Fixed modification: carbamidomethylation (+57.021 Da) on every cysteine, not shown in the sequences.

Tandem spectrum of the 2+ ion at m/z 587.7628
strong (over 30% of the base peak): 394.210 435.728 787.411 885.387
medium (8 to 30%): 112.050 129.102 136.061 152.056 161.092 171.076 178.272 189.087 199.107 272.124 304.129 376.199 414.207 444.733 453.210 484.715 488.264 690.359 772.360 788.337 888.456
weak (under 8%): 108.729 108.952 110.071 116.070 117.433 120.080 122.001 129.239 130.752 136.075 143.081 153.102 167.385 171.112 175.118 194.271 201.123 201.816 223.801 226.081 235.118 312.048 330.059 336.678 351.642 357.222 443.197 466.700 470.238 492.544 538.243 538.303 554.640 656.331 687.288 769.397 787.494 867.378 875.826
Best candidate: TSTPTTMLS[+79.9663]R
Confidence: 99%
Next best: none in contention
Matched intensity: 51%
Labelled peaks: 787.411 -> y7-H3PO4; 394.210 -> y7-H3PO4^2+; 885.387 -> y7; 690.359 -> y6-H3PO4; 444.733 -> y8-H3PO4^2+; 272.124 -> b3-H2O; 171.076 -> b2-H2O; 888.456 -> y8-H3PO4; 199.107 -> internal TP; 488.264 -> y4-H3PO4; 189.087 -> b2; 484.715 -> y8-H2O^2+; 161.092 -> a2; 788.337 -> y6; 687.288 -> y5; 357.222 -> y3-H3PO4; 867.378 -> y7-H2O; 175.118 -> y1; 443.197 -> y7^2+; 171.112 -> internal TP-CO

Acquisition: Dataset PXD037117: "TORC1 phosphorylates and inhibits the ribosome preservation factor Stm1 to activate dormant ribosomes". Species listed for the study: Saccharomyces cerevisiae and Homo sapiens. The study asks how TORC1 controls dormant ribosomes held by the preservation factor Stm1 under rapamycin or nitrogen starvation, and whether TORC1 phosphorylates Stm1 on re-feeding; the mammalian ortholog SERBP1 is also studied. Experimental condition: extract: phosphopeptides (Fe(III)-IMAC enrichment). Instrument: Orbitrap Fusion Lumos.